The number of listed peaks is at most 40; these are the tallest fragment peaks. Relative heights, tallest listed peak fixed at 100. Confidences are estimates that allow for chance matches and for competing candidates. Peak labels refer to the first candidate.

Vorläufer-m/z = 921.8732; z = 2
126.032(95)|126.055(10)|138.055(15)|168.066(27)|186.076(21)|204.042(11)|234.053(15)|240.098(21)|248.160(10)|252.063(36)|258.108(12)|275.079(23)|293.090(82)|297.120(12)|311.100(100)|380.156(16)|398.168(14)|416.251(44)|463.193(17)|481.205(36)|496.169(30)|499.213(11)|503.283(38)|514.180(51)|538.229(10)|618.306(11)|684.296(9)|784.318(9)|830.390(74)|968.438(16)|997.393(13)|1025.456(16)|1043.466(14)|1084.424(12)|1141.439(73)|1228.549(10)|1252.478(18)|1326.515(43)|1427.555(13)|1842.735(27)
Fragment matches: 248.16 y2 | 416.25 y4 | 503.28 y5 | 618.31 y6 | 830.39 y8 | 997.39 y9 | 1084.42 y10 | 1141.44 y11 | 1326.52 y13 | 1427.56 y14 | 258.11 b2 | 1043.47 y11-H3PO4 | 1252.48 y12-NH3 | 1228.55 y13-H3PO4 | 784.32 y16-H2O^2 | 240.10 b2-H2O | 297.12 b3-H2O | 398.17 b4-H2O | 684.30 b7-H2O | 1842.74 precursor
Suggested sequence: EQGTTGQGSS[Phospho]PDDSPATK
Estimated confidence: 0.85
Lower-ranked matches: EQGTTGQGS[Phospho]SPDDSPATK [0.10]
The doubt is over which residue is modified.
PTMs: phosphorylation on S10
Elemental formula: C69H112N21O36P
Intensity explained: 43%
Bond coverage: 11 of 17
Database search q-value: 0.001
Observed mass: 1841.732 Da
Order taken from the database: E1-Q2, G3-T4, G6-Q7, P11-D12, P15-A16, T17-K18

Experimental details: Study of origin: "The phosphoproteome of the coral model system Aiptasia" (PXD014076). This one is from Exaiptasia diaphana. Experimental condition: material: whole anemones; extract: TiO2 phosphopeptide enrichment after high pH fractionation. The digestion used trypsin. Where isotope peaks gave a fragment's charge, it was converted to its singly charged m/z.